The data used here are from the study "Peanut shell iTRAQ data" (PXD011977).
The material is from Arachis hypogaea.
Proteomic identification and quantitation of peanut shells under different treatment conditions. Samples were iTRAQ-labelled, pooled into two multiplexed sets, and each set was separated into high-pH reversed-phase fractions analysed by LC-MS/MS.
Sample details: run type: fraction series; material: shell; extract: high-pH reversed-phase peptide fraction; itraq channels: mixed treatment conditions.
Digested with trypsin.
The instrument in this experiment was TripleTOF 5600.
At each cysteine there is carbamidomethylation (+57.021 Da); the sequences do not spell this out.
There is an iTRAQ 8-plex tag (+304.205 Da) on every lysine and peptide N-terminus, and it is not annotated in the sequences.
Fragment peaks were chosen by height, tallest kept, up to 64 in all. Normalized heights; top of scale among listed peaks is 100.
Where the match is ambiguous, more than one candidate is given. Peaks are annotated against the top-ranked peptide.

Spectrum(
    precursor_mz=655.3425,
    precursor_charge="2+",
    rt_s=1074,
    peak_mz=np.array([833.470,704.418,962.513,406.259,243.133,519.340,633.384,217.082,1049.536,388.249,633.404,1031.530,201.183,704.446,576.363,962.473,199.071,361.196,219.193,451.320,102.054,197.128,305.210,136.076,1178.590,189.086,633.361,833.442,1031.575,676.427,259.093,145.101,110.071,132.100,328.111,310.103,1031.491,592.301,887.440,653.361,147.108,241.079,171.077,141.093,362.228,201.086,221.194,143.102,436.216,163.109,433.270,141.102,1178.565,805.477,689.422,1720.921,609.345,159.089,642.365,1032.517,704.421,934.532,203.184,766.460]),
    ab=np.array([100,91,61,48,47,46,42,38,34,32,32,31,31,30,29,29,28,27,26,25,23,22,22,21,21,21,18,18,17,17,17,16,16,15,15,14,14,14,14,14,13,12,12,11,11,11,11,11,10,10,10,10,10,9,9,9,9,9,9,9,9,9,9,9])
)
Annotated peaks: 132.100 = y1 +L, 406.259 = b1 +T, 519.340 = b2 +L, 576.363 = b3 +G, 633.384 = b4 +G, 704.421 = b5 +A, 833.470 = b6 +E, 962.513 = b7 +E, 1049.536 = b8 +S, 1178.590 = b9 +E, 243.133 = y2-H2O, 1031.530 = b8-H2O, 676.427 = a5, 102.054 = Imm-E, 305.210 = intact tag
Rank 1: TLGGAEESEL
Match confidence: confident
Chemical formula: C48[13C]7H92N13[15N]O22
Calculated mass: 1308.6716 Da
Precursor error: -0.9 ppm
Species: Arachis hypogaea
Observed mass: 1308.670 Da
Stretches of unproven order: none